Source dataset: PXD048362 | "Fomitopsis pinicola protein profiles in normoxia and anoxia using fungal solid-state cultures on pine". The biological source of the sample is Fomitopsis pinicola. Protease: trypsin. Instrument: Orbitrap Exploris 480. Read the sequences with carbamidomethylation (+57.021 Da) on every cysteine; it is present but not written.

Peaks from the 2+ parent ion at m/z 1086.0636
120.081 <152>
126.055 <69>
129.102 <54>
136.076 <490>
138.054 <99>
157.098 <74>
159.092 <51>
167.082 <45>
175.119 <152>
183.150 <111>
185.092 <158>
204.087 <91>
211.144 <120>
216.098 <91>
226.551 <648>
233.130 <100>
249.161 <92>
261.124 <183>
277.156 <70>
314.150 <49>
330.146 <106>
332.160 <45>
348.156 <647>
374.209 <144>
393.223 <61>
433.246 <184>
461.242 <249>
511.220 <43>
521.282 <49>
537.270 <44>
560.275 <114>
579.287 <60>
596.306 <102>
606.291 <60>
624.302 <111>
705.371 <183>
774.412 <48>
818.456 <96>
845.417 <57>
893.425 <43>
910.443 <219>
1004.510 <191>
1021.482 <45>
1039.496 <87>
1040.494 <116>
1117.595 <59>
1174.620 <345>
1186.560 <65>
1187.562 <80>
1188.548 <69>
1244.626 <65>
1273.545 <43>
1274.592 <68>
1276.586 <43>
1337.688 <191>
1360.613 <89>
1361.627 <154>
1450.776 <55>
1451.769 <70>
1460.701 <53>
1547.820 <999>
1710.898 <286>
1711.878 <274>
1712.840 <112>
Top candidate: SPYIYPLYGLGELPQSFAR (high)
Modified residues: none; Calculated mass: 2170.1099 Da; Matched intensity: 67%; Bond coverage: 13 of 18; Neutral mass: 2170.113 Da; Residues whose order the peaks leave open: S1-P2, G11-E12, P14-S16, F17-A18
Ion assignments: 120.081 immonium F, 136.076 immonium Y, 157.098 a2, 167.082 b2-H2O, 175.119 y1, 183.150 internal PL-CO, 185.092 b2, 211.144 internal PL, 216.098 internal QS, 233.130 internal PY-CO, 249.161 internal YI-CO, 261.124 internal PY, 277.156 internal YI, 330.146 b3-H2O, 348.156 b3, 374.209 internal PYI, 393.223 y3, 433.246 a4, 461.242 b4, 537.270 internal PYIY, 596.306 a5, 606.291 b5-H2O, 624.302 b5, 705.371 y6, 774.412 y14^2, 818.456 y7, 1004.510 y9, 1117.595 y10, 1174.620 y11, 1337.688 y12, 1450.776 y13, 1451.769 y13 M+1, 1547.820 y14, 1710.898 y15